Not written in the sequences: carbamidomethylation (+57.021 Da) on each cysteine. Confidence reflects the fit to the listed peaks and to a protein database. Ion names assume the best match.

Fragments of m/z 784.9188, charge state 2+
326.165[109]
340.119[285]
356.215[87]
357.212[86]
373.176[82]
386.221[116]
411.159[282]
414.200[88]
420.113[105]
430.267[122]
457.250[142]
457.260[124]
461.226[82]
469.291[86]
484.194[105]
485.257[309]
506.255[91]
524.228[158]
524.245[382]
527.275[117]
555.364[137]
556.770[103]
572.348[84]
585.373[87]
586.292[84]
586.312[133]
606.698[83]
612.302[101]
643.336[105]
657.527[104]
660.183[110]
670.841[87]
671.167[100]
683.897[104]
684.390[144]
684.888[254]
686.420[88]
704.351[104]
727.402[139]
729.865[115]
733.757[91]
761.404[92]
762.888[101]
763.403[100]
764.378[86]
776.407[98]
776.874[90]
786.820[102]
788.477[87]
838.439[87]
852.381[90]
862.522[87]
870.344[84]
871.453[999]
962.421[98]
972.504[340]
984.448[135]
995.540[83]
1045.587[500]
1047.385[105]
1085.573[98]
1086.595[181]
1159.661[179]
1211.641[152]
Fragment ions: b3 = 340.12 | b4 = 411.16 | b5 = 524.25 | y5 = 585.37 | y12^2 = 683.90 | y13^2 = 727.40 | prec-NH3^2 = 776.41 | y9 = 1045.59
Possible sequences:
  DSHALPSYITVLPR [90%]
Chemical formula: C71H113N19O21; Error: -8.2 ppm; Matched intensity: 20%; Bonds covered: 6 of 13; Precursor neutral mass: 1567.823 Da; Stretches of unproven order: P6-I9, T10-R14

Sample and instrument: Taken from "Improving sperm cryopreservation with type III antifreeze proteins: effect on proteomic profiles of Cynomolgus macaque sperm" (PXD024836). Peptides were produced with trypsin as the protease. Measurements were performed with timsTOF Pro as the instrument.